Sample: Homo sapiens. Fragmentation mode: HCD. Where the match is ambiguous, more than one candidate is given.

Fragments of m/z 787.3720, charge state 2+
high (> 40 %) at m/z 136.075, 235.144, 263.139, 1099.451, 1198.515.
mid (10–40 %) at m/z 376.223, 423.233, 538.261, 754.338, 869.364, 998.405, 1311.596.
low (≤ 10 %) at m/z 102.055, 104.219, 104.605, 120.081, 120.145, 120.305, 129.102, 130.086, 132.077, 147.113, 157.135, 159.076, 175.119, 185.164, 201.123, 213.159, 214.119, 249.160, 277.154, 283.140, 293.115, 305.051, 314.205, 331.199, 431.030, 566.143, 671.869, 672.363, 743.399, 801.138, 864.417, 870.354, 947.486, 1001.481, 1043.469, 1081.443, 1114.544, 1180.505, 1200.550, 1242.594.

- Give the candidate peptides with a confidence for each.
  {"VYIVTEDTDDFTR": "almost certain"}

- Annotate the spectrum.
  imm E = 102.055, imm F = 120.081, imm Y = 136.075, y1 = 175.119, int(IV-CO) = 185.164, int(VT) = 201.123, int(IV) = 213.159, a2 = 235.144, int(YI-CO) = 249.160, b2 = 263.139, int(YI) = 277.154, int(IVT) = 314.205, b3 = 376.223, y3 = 423.233, y4 = 538.261, y6 = 754.338, y7 = 869.364, y8 = 998.405, y9-H2O = 1081.443, y9 = 1099.451, y10-H2O = 1180.505, y10 = 1198.515, y11 = 1311.596